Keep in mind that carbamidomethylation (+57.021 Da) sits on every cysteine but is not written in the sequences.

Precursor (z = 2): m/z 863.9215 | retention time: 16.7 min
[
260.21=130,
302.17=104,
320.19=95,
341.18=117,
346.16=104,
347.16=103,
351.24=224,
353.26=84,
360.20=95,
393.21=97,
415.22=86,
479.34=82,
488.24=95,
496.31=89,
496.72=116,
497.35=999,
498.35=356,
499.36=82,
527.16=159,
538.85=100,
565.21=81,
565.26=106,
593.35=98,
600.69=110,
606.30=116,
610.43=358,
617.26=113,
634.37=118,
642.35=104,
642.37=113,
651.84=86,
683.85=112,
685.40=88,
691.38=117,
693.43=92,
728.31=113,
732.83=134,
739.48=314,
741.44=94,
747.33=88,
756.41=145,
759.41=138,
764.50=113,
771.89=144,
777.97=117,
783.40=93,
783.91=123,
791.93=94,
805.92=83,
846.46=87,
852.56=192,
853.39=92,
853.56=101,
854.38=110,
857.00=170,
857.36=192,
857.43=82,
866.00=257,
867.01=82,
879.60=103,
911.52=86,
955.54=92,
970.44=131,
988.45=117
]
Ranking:
- GVDSEEEEIELPPGVK (probable, 90%)
Mods: none; Molecular formula: C74H119N17O30; Precursor mass error: -1.4 ppm; Intensity explained: 37%; Bonds covered: 6 of 15; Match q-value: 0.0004; Protein's organism: Saccharomyces cerevisiae; Neutral mass: 1725.828 Da
Ions assigned: 341.18 [b4-H2O], 479.34 [y5-H2O], 488.24 [b5], 497.35 [y5], 498.35 [y5 M+1], 610.43 [y6], 617.26 [b6], 728.31 [b7-H2O], 739.48 [y7], 852.56 [y8], 853.39 [y8 M+1], 857.36 [b8-H2O], 970.44 [b9-H2O], 988.45 [b9]

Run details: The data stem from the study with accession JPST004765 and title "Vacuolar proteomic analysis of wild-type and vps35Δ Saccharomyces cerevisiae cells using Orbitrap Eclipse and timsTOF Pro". The material is from Saccharomyces cerevisiae. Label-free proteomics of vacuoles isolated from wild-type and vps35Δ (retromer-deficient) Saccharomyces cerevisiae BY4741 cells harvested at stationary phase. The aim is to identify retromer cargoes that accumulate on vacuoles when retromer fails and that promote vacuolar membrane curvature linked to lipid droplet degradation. Conditions of this sample: strain: BY4741; material: isolated vacuoles; genotype: wild type; time: stationary phase. enzyme=trypsin. Low-resolution MS/MS; allow 0.5 m/z on fragment masses.